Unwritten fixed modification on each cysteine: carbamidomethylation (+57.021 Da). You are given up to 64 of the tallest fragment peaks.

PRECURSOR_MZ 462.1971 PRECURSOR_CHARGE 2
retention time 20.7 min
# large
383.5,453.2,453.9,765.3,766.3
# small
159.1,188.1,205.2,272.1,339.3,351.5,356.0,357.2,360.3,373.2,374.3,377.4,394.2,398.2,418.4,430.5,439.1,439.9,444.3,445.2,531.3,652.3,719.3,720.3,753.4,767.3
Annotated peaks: y1+ at 205.2, y5++ at 383.5, b4-H2O+ at 394.2, prec-H2O++ at 453.2, b6+ at 719.3, b6+ 13C at 720.3, y5+ at 765.3, y5+ 13C at 766.3
Peptide: SAPRCM(+15.99)W
Posterior probability: 0.85
Other candidates: SAP(+15.99)RCMW, probability 0.10
Positional isomers that this scan does not fully resolve.
Modified residues: oxidation on M6; Calculated mass: 922.3789 Da; Precursor mass error: +0.8 ppm; Backbone bonds with an ion: 2 of 6; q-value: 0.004; Protein's organism: Homo sapiens

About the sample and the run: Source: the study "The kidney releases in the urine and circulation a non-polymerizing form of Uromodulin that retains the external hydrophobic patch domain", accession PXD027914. Sample from Homo sapiens. Sample details: method: Orbitrap Fusion Lumos, chymotrypsin digest, CID. Digest: chymotrypsin. Fragmentation = CID. The fragment scans are low resolution (about ±0.5 m/z).